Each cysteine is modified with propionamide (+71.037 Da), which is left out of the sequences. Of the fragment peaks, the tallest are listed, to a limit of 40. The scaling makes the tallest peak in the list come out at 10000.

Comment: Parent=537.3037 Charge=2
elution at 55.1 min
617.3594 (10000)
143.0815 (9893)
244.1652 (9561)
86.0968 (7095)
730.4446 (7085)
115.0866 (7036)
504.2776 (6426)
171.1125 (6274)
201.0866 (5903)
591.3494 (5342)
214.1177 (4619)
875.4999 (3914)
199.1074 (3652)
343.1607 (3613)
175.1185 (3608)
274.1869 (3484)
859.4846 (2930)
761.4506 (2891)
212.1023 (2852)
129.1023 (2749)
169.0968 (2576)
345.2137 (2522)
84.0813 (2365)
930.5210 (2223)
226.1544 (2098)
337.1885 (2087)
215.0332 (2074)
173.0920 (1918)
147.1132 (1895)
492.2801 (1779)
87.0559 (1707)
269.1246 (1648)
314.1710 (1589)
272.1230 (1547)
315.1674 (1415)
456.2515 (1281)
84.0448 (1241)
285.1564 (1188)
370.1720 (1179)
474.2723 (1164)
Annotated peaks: 84.0813 K-NH3 immonium, 86.0968 L/I immonium, 87.0559 N immonium, 129.1023 y1-H2O, 147.1132 y1, 171.1125 a2, 199.1074 b2, 226.1544 y2-H2O, 244.1652 y2, 269.1246 internal-PNG, 285.1564 a3, 345.2137 y3, 370.1720 b4, 474.2723 y4-H2O, 492.2801 y4, 591.3494 y5, 761.4506 y7, 875.4999 y8
Possible peptides:
- TPNGIVFTPK - 99%
Chemical formula: C50H80N12O14
Theoretical neutral mass: 1072.5917 Da
Error: +1.1 ppm
Backbone bonds with an ion: 8 of 9
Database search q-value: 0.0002
Protein match: Mitochondrial outer membrane protein porin (PANT1444_LOCUS14266, A0A7S0HNL0)

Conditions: Sample details: method: Q Exactive HF. Protease for the digest: trypsin. Peptides were fragmented with HCD.